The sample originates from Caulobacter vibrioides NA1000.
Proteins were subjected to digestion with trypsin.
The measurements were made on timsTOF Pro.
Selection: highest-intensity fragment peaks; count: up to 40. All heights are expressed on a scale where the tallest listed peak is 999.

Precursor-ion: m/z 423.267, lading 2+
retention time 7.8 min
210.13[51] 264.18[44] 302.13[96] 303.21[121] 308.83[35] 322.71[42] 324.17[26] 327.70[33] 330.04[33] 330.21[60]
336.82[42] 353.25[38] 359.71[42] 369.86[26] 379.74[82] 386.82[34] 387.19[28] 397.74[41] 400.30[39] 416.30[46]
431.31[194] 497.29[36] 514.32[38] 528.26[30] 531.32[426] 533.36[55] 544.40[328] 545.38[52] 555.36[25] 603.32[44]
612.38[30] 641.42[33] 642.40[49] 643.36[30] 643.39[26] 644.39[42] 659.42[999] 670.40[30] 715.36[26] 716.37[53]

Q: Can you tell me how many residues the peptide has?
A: 7 residues in total.

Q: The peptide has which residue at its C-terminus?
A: Lysine, K.

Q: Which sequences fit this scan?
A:
1) SVDLKRK (confidence 0.90)

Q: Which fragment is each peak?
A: 303.21 (y2), 431.31 (y3), 544.40 (y4), 659.42 (y5), 330.21 (y5^2+), 302.13 (b3), 641.42 (y5-18), 642.40 (y5-17)

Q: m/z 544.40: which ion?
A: m/z 544.40 is y4: the last 4 residues (LKRK), charge 1+.

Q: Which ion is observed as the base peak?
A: m/z 659.42 corresponds to y5, i.e. the last 5 residues (DLKRK), charge 1+.